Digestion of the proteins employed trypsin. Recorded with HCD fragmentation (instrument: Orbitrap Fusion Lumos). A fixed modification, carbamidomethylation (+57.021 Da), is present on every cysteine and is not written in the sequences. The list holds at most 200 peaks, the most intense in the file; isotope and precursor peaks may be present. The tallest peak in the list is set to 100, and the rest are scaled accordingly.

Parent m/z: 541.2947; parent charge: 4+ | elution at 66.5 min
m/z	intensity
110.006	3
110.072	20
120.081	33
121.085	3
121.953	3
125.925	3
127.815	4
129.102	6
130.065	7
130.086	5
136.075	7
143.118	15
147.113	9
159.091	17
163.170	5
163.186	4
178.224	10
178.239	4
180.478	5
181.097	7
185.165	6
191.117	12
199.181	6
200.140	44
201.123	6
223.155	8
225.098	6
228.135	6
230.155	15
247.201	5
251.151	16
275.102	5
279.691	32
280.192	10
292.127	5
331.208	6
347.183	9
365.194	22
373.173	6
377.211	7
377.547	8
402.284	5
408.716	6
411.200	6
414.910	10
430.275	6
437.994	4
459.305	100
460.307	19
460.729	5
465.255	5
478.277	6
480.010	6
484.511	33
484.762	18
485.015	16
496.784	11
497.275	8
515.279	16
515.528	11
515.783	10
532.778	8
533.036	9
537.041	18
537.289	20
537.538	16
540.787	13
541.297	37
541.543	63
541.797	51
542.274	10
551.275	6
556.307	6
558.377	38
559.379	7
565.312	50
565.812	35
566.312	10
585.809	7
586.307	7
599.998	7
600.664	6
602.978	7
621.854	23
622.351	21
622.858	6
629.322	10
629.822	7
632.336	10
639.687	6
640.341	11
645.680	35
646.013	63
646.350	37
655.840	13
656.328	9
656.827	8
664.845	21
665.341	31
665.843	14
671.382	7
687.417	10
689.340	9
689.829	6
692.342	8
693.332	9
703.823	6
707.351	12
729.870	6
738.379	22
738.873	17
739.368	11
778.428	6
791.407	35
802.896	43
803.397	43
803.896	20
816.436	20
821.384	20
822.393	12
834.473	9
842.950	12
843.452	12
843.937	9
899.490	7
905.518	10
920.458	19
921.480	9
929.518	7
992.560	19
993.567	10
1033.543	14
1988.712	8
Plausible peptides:
  NIHINDNVLHSAFEVGVRK, firm
Modified residues: none
Molecular formula: C95H152N30O28
Error: +4.8 ppm
Cleavages seen: 15 of 18
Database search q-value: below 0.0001
Fragment annotation: 110.072 H immonium, 120.081 F immonium, 121.085 F immonium isotope, 129.102 y1-H2O+, 130.086 y1-NH3+, 147.113 y1+, 200.140 a2+, 223.155 internal-IH-CO, 225.098 internal-HS, 228.135 b2+, 230.155 y4++, 251.151 internal-IH, 279.691 y5++, 280.192 y5++ isotope, 347.183 b3-H2O+, 365.194 b3+, 377.211 y10+++, 377.547 y10+++ isotope, 402.284 y3+, 411.200 b7++, 414.910 y11+++, 459.305 y4+, 460.307 y4+ isotope, 460.729 b8++, 478.277 b4+, 484.511 y17++++, 484.762 y17++++ isotope, 485.015 y17++++ 2nd isotope, 496.784 y9++, 537.041 precursor-NH3++++, 537.289 precursor-NH3++++ isotope, 537.538 precursor-NH3++++ 2nd isotope, 541.297 precursor++++, 541.543 precursor++++ isotope, 541.797 precursor++++ 2nd isotope, 556.307 y10-H2O++, 558.377 y5+, 559.379 y5+ isotope, 565.312 y10++, 565.812 y10++ isotope, 566.312 y10++ 2nd isotope, 585.809 b10++, 586.307 b10++ isotope, 599.998 y16+++, 621.854 y11++, 622.351 y11++ isotope, 622.858 y11++ 2nd isotope, 629.322 b11++, 629.822 b11++ isotope, 645.680 y17+++, 646.013 y17+++ isotope, 646.350 y17+++ 2nd isotope, 655.840 b12-H2O++, 656.328 b12-NH3++, 656.827 b12-NH3++ isotope, 664.845 b12++, 665.341 b12++ isotope, 665.843 b12++ 2nd isotope, 671.382 y12++, 687.417 y6+, 689.340 b6-H2O+, 707.351 b6+, 729.870 b13-NH3++, 738.379 b13++, 802.896 b14++, 803.397 b14++ isotope, 803.896 b14++ 2nd isotope, 821.384 b7+, 822.393 b7+ isotope, 834.473 y7+, 842.950 y15++, 843.452 y15++ isotope, 899.490 y16++, 905.518 y8+, 920.458 b8+, 921.480 b17-H2O++, 992.560 y9+, 993.567 y9+ isotope, 1033.543 b9+